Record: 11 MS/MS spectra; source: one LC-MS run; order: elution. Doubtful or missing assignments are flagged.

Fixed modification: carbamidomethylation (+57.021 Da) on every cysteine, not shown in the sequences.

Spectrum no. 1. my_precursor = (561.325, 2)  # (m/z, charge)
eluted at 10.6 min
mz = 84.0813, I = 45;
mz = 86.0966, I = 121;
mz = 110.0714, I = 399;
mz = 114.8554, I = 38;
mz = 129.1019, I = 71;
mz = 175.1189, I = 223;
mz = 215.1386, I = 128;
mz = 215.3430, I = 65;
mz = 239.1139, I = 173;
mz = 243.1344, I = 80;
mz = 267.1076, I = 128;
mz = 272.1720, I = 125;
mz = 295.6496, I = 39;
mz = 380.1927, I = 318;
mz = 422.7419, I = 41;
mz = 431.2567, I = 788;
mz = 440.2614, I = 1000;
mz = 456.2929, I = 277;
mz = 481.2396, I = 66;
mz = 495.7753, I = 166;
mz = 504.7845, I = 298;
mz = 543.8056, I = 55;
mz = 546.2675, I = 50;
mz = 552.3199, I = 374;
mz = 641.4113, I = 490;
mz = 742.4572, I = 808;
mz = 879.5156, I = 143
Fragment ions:
imm K-NH3: 84.0813
imm L/I: 86.0966
imm H: 110.0714
y1: 175.1189
a2: 215.1386
internal HT: 239.1139
b2: 243.1344
internal EH: 267.1076
b3: 380.1927
y8-H2O++: 431.2567
y8++: 440.2614
y4: 456.2929
b4: 481.2396
y9-H2O++: 495.7753
y9++: 504.7845
precursor-H2O++: 552.3199
y6: 641.4113
y7: 742.4572
y8: 879.5156
Call: IEHTGKPAIR
Assignment confidence: 99%
Share of listed intensity explained: 93%; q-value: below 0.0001

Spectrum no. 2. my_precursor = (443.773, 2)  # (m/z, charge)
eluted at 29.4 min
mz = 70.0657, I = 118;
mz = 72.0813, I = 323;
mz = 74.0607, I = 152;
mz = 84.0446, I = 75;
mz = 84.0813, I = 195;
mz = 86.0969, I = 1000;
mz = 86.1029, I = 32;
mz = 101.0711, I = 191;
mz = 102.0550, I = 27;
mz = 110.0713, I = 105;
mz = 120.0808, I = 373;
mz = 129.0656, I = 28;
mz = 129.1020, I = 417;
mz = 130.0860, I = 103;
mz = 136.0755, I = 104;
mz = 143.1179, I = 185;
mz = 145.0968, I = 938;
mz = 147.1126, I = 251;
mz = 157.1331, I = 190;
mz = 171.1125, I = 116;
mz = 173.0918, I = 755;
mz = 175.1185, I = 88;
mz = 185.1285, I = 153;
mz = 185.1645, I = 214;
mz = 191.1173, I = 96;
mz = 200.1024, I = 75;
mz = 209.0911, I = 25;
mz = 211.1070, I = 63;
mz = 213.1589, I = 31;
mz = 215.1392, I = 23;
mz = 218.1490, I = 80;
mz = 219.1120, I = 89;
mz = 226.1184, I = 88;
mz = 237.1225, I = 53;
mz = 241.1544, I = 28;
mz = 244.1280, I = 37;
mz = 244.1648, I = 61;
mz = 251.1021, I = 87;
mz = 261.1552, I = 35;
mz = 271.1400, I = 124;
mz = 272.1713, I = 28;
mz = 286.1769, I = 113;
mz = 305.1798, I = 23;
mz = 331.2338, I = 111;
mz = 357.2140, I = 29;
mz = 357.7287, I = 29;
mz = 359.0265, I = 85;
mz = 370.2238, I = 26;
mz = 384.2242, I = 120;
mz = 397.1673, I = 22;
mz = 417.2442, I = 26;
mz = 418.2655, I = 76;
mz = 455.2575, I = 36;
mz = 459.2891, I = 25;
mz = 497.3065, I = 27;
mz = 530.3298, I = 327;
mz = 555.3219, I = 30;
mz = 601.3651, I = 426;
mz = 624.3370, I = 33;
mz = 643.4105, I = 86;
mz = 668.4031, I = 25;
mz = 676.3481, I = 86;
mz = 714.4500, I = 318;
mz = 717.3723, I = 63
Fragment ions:
a1: 74.0607
imm Q-NH3: 84.0446
imm K-NH3: 84.0813
imm L/I: 86.0969
imm Q: 101.0711
y1-H2O: 129.1020
y1-NH3: 130.0860
a2: 145.0968
y1: 147.1126
internal AL-CO: 157.1331
b2: 173.0918
internal AL: 185.1285
internal AQ: 200.1024
y2: 218.1490
internal AAQ: 271.1400
b3: 286.1769
y3: 331.2338
b4: 357.2140
y7++: 357.7287
internal LAAQ: 384.2242
y4: 459.2891
y5: 530.3298
y6: 601.3651
y7: 714.4500
Call: TALAAQIAK
Assignment confidence: 99%
Share of listed intensity explained: 67%; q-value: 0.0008

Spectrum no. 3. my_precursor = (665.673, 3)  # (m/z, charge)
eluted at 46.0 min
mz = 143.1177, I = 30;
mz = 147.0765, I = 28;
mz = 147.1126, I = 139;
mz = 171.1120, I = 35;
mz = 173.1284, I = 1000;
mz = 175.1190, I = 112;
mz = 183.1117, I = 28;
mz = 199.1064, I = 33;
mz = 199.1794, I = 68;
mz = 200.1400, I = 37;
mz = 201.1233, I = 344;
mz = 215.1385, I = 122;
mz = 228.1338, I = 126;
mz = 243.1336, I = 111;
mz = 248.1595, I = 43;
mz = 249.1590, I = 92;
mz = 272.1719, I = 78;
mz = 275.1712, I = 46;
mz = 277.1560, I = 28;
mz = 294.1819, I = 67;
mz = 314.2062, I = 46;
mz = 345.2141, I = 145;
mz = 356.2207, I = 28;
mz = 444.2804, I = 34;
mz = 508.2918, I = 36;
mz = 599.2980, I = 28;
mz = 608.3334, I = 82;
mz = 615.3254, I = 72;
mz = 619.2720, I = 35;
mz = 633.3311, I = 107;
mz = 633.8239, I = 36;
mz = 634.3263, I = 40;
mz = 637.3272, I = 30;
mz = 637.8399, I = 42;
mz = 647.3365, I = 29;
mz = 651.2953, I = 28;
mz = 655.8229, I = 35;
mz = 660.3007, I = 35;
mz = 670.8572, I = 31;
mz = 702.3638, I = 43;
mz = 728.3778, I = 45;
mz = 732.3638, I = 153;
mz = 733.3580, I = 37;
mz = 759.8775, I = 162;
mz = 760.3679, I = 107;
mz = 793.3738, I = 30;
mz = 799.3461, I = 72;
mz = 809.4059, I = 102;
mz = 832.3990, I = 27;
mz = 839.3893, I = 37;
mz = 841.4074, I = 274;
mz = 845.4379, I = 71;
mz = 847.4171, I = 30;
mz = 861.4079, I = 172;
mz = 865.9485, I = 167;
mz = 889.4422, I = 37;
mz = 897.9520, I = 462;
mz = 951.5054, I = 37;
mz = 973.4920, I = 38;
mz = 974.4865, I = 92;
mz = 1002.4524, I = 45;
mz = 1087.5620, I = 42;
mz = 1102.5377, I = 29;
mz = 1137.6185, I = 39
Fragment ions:
y1: 147.1126
a2: 173.1284
b2-H2O: 183.1117
b2: 201.1233
internal IT: 215.1385
y2: 248.1595
internal LY-CO: 249.1590
internal LY: 277.1560
b3: 314.2062
y4-CH4SO: 444.2804
y5: 637.3272
y11++: 637.8399
y12++: 702.3638
y13++: 759.8775
y14-CH4SO++: 809.4059
y14-H2O++: 832.3990
y14++: 841.4074
y15-CH4SO++: 865.9485
y15-NH3++: 889.4422
y15++: 897.9520
y8: 951.5054
y10: 1137.6185
Call: SILYDEHSVSKVEM(+15.99)ITK
Assignment confidence: 99%
Share of listed intensity explained: 57%; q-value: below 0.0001

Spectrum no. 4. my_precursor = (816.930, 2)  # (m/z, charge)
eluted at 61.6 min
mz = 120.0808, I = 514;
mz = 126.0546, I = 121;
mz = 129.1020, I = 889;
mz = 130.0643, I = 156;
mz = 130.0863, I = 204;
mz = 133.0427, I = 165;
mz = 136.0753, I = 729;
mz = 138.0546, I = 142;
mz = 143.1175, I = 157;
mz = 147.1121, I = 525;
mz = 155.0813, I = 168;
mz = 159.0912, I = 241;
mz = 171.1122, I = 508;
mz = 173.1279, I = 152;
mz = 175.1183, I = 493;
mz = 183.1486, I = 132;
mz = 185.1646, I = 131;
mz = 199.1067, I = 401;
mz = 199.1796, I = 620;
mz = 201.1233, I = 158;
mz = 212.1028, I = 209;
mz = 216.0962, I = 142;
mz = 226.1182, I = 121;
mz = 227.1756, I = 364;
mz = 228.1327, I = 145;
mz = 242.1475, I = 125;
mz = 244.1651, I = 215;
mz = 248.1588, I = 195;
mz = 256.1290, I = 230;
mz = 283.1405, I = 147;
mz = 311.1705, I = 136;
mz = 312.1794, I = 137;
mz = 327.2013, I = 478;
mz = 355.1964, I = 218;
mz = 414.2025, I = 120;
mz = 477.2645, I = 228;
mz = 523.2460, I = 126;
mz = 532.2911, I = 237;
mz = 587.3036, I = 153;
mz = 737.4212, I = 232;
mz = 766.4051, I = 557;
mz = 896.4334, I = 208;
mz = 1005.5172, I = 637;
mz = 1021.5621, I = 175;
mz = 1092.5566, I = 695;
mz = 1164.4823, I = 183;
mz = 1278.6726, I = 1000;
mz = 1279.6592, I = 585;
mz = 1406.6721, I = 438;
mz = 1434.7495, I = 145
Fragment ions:
imm F: 120.0808
y1-H2O: 129.1020
y1-NH3: 130.0863
y1: 147.1121
a2: 171.1122
b2: 199.1067
a3: 228.1327
y2: 248.1588
b3: 256.1290
internal PGVG: 311.1705
a4: 327.2013
b4: 355.1964
y5: 477.2645
b6-H2O: 523.2460
y7: 737.4212
y16++: 766.4051
b10: 896.4334
y10: 1021.5621
y13: 1278.6726
y15: 1434.7495
Call: TPGVGEANAVFLGTATK
Assignment confidence: 99%
Share of listed intensity explained: 47%; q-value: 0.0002

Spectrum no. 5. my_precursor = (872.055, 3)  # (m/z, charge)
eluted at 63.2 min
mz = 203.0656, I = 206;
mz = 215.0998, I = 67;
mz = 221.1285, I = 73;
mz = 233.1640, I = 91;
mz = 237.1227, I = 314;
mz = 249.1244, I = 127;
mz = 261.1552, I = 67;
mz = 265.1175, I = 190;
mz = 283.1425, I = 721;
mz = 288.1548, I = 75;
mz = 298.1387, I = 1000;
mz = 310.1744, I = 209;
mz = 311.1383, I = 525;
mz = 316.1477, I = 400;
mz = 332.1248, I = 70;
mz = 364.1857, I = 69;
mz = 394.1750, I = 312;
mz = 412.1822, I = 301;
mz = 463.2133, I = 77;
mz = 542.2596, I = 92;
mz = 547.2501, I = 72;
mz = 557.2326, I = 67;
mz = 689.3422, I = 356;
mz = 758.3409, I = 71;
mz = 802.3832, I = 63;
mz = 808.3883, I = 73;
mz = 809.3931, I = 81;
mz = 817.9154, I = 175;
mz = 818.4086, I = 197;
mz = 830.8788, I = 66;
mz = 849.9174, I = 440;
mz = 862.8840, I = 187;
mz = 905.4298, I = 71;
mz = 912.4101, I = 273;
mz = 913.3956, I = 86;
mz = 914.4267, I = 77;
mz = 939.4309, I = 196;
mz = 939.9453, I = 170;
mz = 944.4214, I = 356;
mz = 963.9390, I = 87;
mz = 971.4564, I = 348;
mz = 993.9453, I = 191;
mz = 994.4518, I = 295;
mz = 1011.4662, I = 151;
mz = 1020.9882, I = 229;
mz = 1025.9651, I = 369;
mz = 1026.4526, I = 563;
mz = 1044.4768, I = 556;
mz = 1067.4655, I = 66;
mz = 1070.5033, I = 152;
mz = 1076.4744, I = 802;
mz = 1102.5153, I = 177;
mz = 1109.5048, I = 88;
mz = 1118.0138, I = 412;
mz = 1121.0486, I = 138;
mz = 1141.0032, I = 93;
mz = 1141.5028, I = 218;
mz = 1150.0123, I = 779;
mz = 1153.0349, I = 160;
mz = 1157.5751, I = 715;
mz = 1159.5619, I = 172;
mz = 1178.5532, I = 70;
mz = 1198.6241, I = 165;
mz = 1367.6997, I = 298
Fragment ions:
b2: 203.0656
a3: 288.1548
b3-H2O: 298.1387
y2: 310.1744
b3: 316.1477
internal FTY-H2O: 394.1750
internal FTY: 412.1822
b4: 463.2133
y6: 802.3832
y13++: 862.8840
y14++: 944.4214
y15-CH4SO++: 993.9453
y15-CH4SO++ isotope: 994.4518
y15++: 1025.9651
y16-CH4SO++: 1044.4768
y16-H2O++: 1067.4655
y16++: 1076.4744
y17-CH4SO++: 1118.0138
y17-H2O++: 1141.0032
y17-NH3++: 1141.5028
y17++: 1150.0123
Call: DSIFTYYNQEHREEMM(+15.99)TLYK
Assignment confidence: 50%
Next best: DSIFTYYNQEHREEM(+15.99)MTLYK, 40%
The doubt is over which residue is modified.

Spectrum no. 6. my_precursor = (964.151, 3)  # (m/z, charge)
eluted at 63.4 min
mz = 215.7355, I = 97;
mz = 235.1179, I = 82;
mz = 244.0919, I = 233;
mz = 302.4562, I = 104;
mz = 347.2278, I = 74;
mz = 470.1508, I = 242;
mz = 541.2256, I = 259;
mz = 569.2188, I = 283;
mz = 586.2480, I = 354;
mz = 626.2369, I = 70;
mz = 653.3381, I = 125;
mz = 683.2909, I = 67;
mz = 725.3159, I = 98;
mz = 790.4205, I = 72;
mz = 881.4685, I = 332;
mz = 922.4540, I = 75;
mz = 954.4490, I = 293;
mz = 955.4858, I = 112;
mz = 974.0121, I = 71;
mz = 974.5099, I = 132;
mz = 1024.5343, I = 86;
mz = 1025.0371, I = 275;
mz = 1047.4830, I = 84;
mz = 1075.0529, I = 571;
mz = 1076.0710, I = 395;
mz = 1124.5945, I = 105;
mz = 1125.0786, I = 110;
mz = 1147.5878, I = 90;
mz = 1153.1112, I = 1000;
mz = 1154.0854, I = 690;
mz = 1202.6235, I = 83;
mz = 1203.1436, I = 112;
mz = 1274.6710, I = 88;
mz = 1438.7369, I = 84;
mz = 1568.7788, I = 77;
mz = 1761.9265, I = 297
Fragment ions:
b3: 244.0919
y3: 347.2278
b5-NH3: 470.1508
b6-NH3: 569.2188
b6: 586.2480
b7-NH3: 626.2369
b8-NH3: 725.3159
y7: 790.4205
y15++: 881.4685
y17++: 974.0121
y17++ isotope: 974.5099
y18++: 1024.5343
y19++: 1075.0529
y20++: 1124.5945
y21++: 1153.1112
y22++: 1202.6235
y11: 1274.6710
y15: 1761.9265
Call: GGEENVGVTTGQPNLYKQDLSQLDVTK
Assignment confidence: 90%
Share of listed intensity explained: 57%; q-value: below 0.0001

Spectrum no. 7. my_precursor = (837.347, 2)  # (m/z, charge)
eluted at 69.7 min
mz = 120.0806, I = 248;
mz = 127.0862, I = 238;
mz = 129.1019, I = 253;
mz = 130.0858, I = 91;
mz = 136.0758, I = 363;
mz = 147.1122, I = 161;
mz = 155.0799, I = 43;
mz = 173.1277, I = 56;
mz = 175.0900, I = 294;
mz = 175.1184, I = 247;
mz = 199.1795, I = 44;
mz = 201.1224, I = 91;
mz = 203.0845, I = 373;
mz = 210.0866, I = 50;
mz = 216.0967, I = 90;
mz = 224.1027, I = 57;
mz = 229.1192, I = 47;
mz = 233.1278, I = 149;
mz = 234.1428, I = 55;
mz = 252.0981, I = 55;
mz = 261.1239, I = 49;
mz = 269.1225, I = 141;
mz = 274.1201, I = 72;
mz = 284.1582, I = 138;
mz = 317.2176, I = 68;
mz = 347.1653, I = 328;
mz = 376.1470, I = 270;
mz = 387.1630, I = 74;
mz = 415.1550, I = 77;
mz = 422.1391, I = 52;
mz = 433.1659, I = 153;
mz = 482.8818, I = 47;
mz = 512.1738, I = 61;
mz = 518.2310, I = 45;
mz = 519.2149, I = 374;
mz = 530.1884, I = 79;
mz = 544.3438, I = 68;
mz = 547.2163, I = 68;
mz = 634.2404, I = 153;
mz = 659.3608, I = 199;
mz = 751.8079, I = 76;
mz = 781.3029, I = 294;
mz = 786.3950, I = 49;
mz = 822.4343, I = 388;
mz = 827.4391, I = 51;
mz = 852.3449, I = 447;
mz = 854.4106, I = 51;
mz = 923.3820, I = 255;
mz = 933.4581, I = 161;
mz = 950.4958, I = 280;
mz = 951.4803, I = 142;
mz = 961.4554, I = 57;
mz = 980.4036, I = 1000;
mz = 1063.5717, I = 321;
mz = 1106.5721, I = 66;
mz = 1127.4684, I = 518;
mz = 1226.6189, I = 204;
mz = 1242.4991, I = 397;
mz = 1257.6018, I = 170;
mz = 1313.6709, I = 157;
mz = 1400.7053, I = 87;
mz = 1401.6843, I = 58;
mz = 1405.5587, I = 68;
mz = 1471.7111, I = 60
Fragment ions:
imm F: 120.0806
internal GP-CO: 127.0862
imm Y: 136.0758
internal GP: 155.0799
y1: 175.1184
internal PY-CO: 233.1278
b3-NH3: 252.0981
internal PY: 261.1239
b3: 269.1225
y3: 347.1653
internal PYD: 376.1470
b4-NH3: 415.1550
y5: 519.2149
b5-NH3: 530.1884
b5: 547.2163
y6: 634.2404
y14++: 751.8079
y7: 781.3029
y8: 852.3449
y9: 923.3820
y10: 980.4036
y11: 1127.4684
y12: 1242.4991
y13: 1405.5587
Call: NGPYDFGAAFDGDGDR
Assignment confidence: 99%
Share of listed intensity explained: 55%; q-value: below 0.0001
Probably mixed in: AMASSYLQYDNLGIK [z=2] - y1 147.1122, b2 203.0845, b3 274.1201, y3 317.2176, y5 544.3438, y7 822.4343, y8 950.4958, y9 1063.5717, y11 1313.6709, y12 1400.7053

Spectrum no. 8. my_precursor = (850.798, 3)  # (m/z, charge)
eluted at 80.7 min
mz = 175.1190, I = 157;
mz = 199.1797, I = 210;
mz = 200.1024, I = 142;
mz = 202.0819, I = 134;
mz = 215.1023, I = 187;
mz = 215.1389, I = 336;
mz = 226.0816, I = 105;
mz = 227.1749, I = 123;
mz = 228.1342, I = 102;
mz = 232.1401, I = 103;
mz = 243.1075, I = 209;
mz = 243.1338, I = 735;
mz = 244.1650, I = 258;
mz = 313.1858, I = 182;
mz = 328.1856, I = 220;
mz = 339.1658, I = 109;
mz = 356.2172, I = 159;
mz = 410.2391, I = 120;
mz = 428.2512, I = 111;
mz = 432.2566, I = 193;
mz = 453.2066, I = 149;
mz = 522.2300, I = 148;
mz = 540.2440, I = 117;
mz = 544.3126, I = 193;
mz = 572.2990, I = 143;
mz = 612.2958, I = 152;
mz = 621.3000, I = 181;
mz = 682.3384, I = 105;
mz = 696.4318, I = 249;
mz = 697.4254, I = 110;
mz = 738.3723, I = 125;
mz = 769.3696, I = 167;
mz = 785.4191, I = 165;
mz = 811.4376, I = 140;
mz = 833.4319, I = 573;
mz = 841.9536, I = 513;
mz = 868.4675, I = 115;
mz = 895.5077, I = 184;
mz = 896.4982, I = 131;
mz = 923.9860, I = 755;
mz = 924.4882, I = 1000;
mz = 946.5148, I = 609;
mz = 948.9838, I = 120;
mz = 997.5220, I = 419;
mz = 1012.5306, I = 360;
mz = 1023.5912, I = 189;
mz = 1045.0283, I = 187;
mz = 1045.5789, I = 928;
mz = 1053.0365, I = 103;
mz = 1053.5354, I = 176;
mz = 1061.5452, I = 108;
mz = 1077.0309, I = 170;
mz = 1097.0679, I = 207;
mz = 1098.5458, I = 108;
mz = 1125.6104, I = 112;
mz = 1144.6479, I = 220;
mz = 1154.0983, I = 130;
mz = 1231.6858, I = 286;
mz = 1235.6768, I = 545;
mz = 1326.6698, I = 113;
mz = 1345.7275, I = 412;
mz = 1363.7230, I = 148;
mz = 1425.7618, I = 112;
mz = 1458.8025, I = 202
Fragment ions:
a2: 199.1797
internal SGG: 202.0819
b2: 227.1749
y2: 244.1650
internal LEI: 356.2172
b4-H2O: 410.2391
b4: 428.2512
y6: 696.4318
b16-NH3++: 833.4319
b16++: 841.9536
y8: 868.4675
y18++: 948.9838
y10: 1012.5306
y21-NH3++: 1097.0679
y11: 1125.6104
b22++: 1154.0983
b13: 1425.7618
Call: LLNSILPSHTYSVISGGDPLEIPK
Assignment confidence: 90%
Share of listed intensity explained: 24%; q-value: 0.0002
Probably mixed in: QNLNSVVICLQSLGR [z=2] - y1 175.1190, y2 232.1401, b2 243.1075, y4 432.2566, y8 946.5148, y9 1045.5789, y10 1144.6479, y11 1231.6858, y12 1345.7275, y13 1458.8025

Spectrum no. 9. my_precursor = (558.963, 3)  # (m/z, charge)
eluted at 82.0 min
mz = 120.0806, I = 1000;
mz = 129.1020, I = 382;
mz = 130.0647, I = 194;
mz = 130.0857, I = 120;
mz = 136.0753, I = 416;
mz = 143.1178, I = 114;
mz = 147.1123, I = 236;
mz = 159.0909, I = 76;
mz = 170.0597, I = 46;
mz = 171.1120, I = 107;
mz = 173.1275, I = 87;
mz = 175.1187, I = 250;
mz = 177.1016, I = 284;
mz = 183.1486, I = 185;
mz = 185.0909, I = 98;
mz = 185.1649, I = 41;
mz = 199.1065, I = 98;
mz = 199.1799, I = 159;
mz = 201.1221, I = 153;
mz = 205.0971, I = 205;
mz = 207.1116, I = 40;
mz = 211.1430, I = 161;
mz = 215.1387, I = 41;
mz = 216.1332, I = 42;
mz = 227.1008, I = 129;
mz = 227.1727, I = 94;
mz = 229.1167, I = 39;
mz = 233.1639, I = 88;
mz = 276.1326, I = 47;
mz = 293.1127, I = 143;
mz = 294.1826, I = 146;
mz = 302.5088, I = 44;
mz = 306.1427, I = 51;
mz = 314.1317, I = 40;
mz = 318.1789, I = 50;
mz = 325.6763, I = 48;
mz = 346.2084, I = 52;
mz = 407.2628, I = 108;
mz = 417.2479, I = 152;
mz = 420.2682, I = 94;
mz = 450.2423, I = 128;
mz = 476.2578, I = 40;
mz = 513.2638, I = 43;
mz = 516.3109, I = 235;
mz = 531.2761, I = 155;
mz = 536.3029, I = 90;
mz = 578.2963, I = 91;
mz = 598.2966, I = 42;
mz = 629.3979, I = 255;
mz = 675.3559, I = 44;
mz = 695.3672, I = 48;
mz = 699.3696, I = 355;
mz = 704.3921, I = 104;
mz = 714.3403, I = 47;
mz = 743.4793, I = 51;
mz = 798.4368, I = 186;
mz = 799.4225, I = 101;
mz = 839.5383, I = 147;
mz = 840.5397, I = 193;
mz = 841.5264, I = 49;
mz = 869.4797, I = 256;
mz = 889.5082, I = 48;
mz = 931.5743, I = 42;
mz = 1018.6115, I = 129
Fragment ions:
imm F: 120.0806
y1-H2O: 129.1020
y1-NH3: 130.0857
imm Y: 136.0753
y1: 147.1123
b2-NH3: 199.1065
b2: 216.1332
y2: 294.1826
b3-NH3: 314.1317
y3: 407.2628
b5-H2O: 513.2638
b5: 531.2761
y4: 536.3029
y5: 699.3696
y6: 798.4368
y7: 869.4797
Call: SKDLSFQAVYELFK
Assignment confidence: 99%
Share of listed intensity explained: 42%; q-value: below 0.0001

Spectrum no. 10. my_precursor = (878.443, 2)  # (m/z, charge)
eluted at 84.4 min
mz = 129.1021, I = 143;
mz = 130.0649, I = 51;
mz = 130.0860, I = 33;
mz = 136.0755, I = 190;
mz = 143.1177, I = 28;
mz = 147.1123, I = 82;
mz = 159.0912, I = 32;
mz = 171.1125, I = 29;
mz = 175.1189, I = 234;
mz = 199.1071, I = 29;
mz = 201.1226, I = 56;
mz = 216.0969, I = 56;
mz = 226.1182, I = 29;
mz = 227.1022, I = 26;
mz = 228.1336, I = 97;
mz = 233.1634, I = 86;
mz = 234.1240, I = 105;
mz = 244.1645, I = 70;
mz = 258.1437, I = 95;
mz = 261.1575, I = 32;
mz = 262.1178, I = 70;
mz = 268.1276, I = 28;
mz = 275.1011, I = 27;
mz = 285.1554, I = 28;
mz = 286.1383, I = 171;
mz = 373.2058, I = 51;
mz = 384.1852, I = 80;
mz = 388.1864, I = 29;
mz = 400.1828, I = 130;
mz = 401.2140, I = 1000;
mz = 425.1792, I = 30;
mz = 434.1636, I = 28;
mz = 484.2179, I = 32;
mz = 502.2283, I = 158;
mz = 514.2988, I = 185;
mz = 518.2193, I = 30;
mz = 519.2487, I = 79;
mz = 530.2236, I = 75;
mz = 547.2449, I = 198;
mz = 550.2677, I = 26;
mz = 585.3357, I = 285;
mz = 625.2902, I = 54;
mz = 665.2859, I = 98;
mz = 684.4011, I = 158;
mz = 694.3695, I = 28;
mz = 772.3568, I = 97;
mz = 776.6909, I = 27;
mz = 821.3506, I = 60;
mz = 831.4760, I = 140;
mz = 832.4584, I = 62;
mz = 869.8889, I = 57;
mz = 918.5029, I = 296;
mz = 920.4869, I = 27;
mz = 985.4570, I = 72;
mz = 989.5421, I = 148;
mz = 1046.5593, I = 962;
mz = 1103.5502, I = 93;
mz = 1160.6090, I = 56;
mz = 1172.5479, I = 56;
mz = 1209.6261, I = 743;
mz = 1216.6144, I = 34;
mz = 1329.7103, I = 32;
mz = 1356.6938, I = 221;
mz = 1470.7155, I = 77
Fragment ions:
imm Y: 136.0755
internal GL-CO: 143.1177
internal GL: 171.1125
y1: 175.1189
internal PE-CO: 199.1071
internal GAS: 216.0969
internal PE: 227.1022
internal LN: 228.1336
internal NF-CO: 234.1240
a3: 258.1437
internal NF: 262.1178
b3-H2O: 268.1276
internal GLN: 285.1554
b3: 286.1383
y3-NH3: 384.1852
b4: 400.1828
y3: 401.2140
internal NFY: 425.1792
y4: 514.2988
b5-NH3: 530.2236
y5: 585.3357
y6: 684.4011
b8-NH3: 821.3506
y7: 831.4760
y8: 918.5029
y9: 989.5421
y10: 1046.5593
y11: 1209.6261
y12: 1356.6938
Call: DGLNFYGASFVAIPER
Assignment confidence: 99%
Share of listed intensity explained: 73%; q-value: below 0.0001

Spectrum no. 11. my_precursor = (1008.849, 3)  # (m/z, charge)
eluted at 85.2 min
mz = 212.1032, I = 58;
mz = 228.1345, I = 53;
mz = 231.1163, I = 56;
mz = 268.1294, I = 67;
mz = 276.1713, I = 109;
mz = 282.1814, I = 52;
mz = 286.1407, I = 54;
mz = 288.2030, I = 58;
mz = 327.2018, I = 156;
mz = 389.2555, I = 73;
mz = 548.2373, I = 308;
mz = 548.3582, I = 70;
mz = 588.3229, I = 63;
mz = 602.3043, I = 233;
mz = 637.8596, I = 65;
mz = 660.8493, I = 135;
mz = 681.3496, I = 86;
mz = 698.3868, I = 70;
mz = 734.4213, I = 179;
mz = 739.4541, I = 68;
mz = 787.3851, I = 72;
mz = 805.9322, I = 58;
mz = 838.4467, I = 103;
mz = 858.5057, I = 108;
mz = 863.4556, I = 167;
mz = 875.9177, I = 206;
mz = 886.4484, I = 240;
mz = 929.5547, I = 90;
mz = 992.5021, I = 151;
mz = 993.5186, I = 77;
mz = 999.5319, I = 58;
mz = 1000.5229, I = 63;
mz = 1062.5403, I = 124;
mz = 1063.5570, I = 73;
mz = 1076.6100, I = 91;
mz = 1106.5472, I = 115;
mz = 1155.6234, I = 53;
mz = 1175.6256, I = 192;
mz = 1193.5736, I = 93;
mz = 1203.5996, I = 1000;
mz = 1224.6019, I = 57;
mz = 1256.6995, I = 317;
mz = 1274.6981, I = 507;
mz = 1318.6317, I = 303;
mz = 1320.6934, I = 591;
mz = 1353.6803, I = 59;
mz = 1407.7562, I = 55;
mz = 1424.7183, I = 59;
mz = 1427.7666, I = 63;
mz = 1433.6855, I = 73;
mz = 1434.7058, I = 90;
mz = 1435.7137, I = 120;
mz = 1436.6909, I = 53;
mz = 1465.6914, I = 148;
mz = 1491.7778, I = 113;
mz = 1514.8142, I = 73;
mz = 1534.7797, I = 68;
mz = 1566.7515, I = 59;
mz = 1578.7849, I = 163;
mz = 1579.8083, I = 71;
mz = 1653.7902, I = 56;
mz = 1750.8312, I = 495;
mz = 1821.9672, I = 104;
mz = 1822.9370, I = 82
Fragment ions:
internal PN: 212.1032
internal PST-H2O: 268.1294
b2: 276.1713
internal PST: 286.1407
y2: 288.2030
b3: 389.2555
internal PSTFD: 548.2373
y4: 548.3582
b10++: 588.3229
y10++: 602.3043
b11++: 637.8596
y6: 734.4213
b7: 739.4541
y7: 863.4556
y15++: 875.9177
y8: 992.5021
b9: 1062.5403
y9: 1106.5472
b10: 1175.6256
y10: 1203.5996
b11-H2O: 1256.6995
b11: 1274.6981
y11: 1318.6317
y12: 1465.6914
y13: 1566.7515
y14: 1653.7902
y15: 1750.8312
Call: FKLPPGVYCIVPSTFDPNEEGEFLLR
Assignment confidence: 99%
Share of listed intensity explained: 59%; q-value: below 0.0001

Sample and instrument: Species of origin: Nasonia vitripennis. The digest was prepared with trypsin. The data come from Q Exactive HF.